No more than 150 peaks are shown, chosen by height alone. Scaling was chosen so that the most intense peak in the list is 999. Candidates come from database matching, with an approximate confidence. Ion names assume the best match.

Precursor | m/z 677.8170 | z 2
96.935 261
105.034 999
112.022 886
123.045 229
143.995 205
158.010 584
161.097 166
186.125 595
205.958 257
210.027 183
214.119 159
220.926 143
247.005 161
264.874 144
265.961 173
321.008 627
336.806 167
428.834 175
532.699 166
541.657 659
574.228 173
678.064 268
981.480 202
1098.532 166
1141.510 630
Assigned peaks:
981.480 → y9+
1141.510 → y10+ +C[Carbamidomethyl]
214.119 → b2+ +NV
186.125 → a2+
Suggested sequence: NVC[Carbamidomethyl]TEAGMFAVR 0.60; else anything else 0.40
Neutral mass: 1353.619 Da

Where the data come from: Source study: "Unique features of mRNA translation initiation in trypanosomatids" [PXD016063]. Species in the dataset: Leishmania tarentolae and Trypanosoma cruzi strain CL Brener. Protein digestion was performed with trypsin. Acquisition was done on Q Exactive.